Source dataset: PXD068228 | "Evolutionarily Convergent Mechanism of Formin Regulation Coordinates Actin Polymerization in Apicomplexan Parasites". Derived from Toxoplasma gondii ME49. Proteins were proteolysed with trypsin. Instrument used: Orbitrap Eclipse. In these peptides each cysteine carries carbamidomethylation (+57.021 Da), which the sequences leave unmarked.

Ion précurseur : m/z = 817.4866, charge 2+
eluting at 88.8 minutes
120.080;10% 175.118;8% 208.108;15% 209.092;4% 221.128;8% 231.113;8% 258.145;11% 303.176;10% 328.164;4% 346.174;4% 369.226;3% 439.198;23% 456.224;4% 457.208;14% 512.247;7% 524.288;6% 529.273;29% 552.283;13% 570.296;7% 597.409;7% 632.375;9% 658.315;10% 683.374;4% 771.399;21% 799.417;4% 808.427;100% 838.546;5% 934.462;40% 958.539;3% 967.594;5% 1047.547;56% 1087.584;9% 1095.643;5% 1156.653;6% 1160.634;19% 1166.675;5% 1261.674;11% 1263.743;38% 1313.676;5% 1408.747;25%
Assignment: TGVLPAQEQLPLLVR
Probability: 0.99
Modifications: none
Formula: C74H128N20O21
Calculated monoisotopic mass: 1632.9563 Da
Bond coverage: 8 of 14
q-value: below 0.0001
Taxon: Toxoplasma gondii
Precursor neutral mass: 1632.959 Da
Residues the ladder does not order: T1-V3, Q9-L10, P11-V14
Fragment annotation:
175.118 y1
597.409 y5
838.546 y7
967.594 y8
1095.643 y9
1166.675 y10
1263.743 y11
632.375 y11^2+
258.145 b3
Apparently also in the isolation window: QPFTILYLEPEQR, charge 2, m/z 817.43; its peaks: y2 303.176, y4 529.273, y5 658.315, y6 771.399, y7 934.462, y8 1047.547, y9 1160.634, y10 1261.674, y11 1408.747